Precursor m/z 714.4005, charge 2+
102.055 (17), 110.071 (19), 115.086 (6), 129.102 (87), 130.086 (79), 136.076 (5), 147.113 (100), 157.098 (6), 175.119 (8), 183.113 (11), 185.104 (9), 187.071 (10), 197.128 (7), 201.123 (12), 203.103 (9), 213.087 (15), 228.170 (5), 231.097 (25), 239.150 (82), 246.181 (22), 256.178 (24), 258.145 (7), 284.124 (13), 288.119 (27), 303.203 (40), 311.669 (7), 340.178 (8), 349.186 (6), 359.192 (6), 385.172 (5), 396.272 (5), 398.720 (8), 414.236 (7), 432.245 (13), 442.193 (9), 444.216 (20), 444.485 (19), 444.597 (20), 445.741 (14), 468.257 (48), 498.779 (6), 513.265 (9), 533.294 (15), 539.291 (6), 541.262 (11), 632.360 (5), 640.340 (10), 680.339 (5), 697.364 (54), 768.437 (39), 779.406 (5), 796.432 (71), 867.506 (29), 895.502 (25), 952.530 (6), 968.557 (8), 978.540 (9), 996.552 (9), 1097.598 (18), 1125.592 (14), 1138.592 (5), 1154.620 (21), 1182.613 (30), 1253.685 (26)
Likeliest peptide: VRPDATGVVTEGVK
Posterior probability: 99%
Also possible: none in contention
Precursor mass error: +5.9 ppm; Intensity explained: 85%; Bonds covered: 11 of 13
Peak annotations: imm. E = 102.06, y1-H2O = 129.10, y1-NH3 = 130.09, y1 = 147.11, int GV = 157.10, int VT-H2O = 183.11, int DA = 187.07, int VT = 201.12, int TE-CO = 203.10, int PD = 213.09, y2-H2O = 228.17, int TE = 231.10, b2-NH3 = 239.15, y2 = 246.18, b2 = 256.18, int TGV = 258.15, int PDA = 284.12, int DAT = 288.12, y3 = 303.20, b7-H2O^2 = 340.18, b7^2 = 349.19, int PDAT = 385.17, b8^2 = 398.72, y4-H2O = 414.24, y4 = 432.25, int PDATG = 442.19, b4 = 468.26, b10^2 = 498.78, y5 = 533.29, b5 = 539.29, int PDATGV = 541.26, y6 = 632.36, b6 = 640.34, b7-NH3 = 680.34, b7 = 697.36, a8 = 768.44, b8-NH3 = 779.41, b8 = 796.43, a9 = 867.51, b9 = 895.50, a10 = 968.56, b10-H2O = 978.54, b10 = 996.55, a11 = 1097.60, b11 = 1125.59, a12 = 1154.62, b12 = 1182.61

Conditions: Species listed for the study: Rattus norvegicus and Clonorchis sinensis. Experimental condition: time: adult stage. The sample was digested using trypsin. Acquisition was done on LTQ Orbitrap Elite.